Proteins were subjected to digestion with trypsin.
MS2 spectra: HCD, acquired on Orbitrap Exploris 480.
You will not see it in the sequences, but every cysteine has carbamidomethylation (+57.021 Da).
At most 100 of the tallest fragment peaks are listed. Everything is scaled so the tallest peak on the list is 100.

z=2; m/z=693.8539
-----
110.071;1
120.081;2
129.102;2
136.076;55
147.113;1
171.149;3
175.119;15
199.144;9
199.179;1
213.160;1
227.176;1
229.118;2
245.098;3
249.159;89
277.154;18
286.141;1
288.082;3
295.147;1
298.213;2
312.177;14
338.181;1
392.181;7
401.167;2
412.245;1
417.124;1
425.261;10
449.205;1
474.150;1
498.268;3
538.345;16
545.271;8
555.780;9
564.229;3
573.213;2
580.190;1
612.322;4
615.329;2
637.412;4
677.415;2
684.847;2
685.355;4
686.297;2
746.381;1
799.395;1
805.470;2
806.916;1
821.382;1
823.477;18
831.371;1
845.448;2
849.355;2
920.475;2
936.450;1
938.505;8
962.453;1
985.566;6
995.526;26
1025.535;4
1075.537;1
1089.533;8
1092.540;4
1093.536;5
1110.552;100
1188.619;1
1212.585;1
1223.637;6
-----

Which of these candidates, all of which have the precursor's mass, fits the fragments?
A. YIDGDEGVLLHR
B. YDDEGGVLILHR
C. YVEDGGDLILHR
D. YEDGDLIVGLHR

A, peptide YIDGDEGVLLHR. b and y ions matched in the spectrum: 22 for A, 11 for B, 16 for C and 9 for D.

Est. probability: 0.99
Marked peaks: y1 = 175.119, y2 = 312.177, y3 = 425.261, y4 = 538.345, y5 = 637.412, y7 = 823.477, y7++ = 412.245, y8 = 938.505, y9 = 995.526, y9++ = 498.268, y10 = 1110.552, y10++ = 555.780, y11 = 1223.637, y11++ = 612.322, b2 = 277.154, b3 = 392.181, b4 = 449.205, b5 = 564.229, b8 = 849.355, b9 = 962.453, b10 = 1075.537, b11 = 1212.585, y6-NH3 = 677.415, y7-H2O = 805.470, y10-H2O = 1092.540, a2 = 249.159, p-H2O++ = 684.847, int. LL-CO = 199.179, int. VL = 213.160, int. LL = 227.176, int. ID = 229.118, int. IDG = 286.141, int. DGD = 288.082, int. IDGD = 401.167, int. DGDE = 417.124, H immonium = 110.071, Y immonium = 136.076, p-H2O++ isotope = 685.355, y10-H2O isotope = 1093.536